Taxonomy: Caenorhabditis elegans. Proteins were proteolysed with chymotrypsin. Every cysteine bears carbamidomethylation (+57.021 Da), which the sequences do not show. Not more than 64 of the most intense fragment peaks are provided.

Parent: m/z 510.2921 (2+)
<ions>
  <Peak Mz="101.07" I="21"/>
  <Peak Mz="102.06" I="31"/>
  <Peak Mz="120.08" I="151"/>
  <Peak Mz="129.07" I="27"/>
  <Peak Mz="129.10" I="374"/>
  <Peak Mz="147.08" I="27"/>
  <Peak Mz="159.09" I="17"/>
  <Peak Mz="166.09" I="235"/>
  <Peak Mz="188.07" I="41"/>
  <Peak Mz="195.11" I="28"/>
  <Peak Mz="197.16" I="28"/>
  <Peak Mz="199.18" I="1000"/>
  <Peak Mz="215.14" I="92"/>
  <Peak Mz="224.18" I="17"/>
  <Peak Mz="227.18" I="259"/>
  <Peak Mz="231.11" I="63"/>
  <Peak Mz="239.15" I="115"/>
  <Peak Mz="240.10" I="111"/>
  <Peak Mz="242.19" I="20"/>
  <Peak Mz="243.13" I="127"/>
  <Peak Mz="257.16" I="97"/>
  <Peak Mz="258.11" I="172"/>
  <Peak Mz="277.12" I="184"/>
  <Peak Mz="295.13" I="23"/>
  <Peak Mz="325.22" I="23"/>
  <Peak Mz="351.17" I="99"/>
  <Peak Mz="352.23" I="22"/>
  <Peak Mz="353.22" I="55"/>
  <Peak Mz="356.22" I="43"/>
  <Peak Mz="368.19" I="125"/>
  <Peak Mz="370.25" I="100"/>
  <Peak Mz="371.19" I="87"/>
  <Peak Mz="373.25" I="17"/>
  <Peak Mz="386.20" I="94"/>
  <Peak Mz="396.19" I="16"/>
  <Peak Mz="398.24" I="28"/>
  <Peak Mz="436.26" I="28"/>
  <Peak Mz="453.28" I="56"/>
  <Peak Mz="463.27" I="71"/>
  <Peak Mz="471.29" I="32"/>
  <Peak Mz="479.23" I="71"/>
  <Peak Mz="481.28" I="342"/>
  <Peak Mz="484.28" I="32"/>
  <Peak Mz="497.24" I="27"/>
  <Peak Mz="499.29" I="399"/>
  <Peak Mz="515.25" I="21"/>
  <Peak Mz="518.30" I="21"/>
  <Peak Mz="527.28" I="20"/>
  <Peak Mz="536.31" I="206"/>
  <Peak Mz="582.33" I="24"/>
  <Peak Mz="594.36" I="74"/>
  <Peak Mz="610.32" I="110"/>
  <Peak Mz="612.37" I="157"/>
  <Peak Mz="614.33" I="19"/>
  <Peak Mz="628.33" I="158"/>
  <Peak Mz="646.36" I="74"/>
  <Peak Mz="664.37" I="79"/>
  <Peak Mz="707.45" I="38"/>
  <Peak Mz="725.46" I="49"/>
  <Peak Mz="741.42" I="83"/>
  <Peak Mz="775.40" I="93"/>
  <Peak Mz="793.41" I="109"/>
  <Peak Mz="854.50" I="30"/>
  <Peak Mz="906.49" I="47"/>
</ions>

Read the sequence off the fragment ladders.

With a charge of 2+, the precursor at m/z 510.2921 amounts to 1018.570 Da as a neutral molecule.

The y series goes from the C-terminus, and its starting value is water plus a proton (19.018):
y1 166.09: +147.07 = F
y2 295.13: +129.04 = E
y4 536.31: +241.18 = maybe K + L/I; order not shown
y5 664.37: +128.06 = Q
y6 793.41: +129.04 = E
y7 906.49: +113.08 = L/I
From the last y ion up to MH+: 113.09 = L/I

b ladder from the N-terminus, baseline proton = 1.007:
b2 227.18: +226.17 = perhaps L/I + L/I
b3 356.22: +129.04 = E
b4 484.28: +128.06 = Q
b5 612.37: +128.09 = K
b6 725.46: +113.09 = L/I
b7 854.50: +129.04 = E
Whole peptide (MH+, less water) minus the last b ion: 147.07 = F

The matching peptide is LLEQKIEF; 1018.570 Da is its calculated mass. Telling L from I takes more than these masses.

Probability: 0.99
Identified fragments: {"y1": 166.09, "y2": 295.13, "y4": 536.31, "y5": 664.37, "y6": 793.41, "y7": 906.49, "b2": 227.18, "b3": 356.22, "b4": 484.28, "b5": 612.37, "b6": 725.46, "b7": 854.50, "y2-H2O": 277.12, "y4-H2O": 518.30, "y5-H2O": 646.36, "y6-H2O": 775.40, "b5-H2O": 594.36, "b6-H2O": 707.45, "a2": 199.18, "int LE-CO": 215.14, "int EQ-H2O": 240.10, "int KI": 242.19, "int LE": 243.13, "int QK": 257.16, "int EQ": 258.11, "int EQK-H2O": 368.19, "int QKI": 370.25, "int LEQ": 371.19, "int EQK": 386.20, "int LEQK": 499.29, "Q immonium": 101.07, "E immonium": 102.06, "F immonium": 120.08}